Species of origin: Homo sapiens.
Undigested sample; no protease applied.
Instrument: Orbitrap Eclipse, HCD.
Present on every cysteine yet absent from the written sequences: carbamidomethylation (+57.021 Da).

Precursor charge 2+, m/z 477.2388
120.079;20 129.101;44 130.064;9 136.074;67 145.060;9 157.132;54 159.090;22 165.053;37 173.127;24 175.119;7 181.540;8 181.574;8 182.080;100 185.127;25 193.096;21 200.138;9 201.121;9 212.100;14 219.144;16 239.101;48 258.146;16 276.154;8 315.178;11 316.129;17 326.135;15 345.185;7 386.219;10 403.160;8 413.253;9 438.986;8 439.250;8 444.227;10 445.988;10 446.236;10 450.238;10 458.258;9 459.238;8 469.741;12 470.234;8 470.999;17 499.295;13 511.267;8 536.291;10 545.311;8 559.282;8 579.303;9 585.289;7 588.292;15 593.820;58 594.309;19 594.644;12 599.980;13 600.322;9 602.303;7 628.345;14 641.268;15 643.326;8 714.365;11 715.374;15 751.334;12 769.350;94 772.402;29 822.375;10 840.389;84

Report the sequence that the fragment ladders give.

Precursor neutral mass is 952.463 Da (m/z 477.2388, charge state 2+).

Reading the y ions from the C-terminus, with water plus a proton (19.018) as the start:
y1 182.080: +163.062 = Y
y2 239.101: +57.021 = G
y3 326.135: +87.034 = S
y5 641.268: +315.133 = a gap consistent with E + W
y6 769.350: +128.082 = K
y7 840.389: +71.039 = A
From the last y ion to the whole peptide (MH+): 113.08 = L/I

Series: b; read from: N-terminus; start: a proton (1.007):
b2 185.127: +184.120 = a gap consistent with A + L/I
b4 499.295: +314.168 = a gap consistent with K + W
b5 628.345: +129.050 = E
b6 715.374: +87.029 = S
b7 772.402: +57.028 = G
Spacing between the final b ion and MH+ minus water: 163.06 = Y

Between the cleavages of b 499.295 and y 641.268, by the precursor mass: 186.09 = W

Matched peptide: LAKWESGY. Calculated mass: 952.465 Da. These steps cannot tell L from I.

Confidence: confident
Assignments: 182.080 (y1 +Y) | 239.101 (y2 +G) | 326.135 (y3 +S) | 641.268 (y5 +WE) | 769.350 (y6 +K) | 840.389 (y7 +A) | 185.127 (b2 +LA) | 499.295 (b4 +KW) | 628.345 (b5 +E) | 715.374 (b6 +S) | 772.402 (b7 +G) | 751.334 (y6-H2O) | 822.375 (y7-H2O) | 157.132 (a2) | 145.060 (int SG) | 200.138 (int AK) | 315.178 (int KW) | 316.129 (int WE) | 386.219 (int AKW) | 403.160 (int WES) | 136.074 (imm Y) | 159.090 (imm W)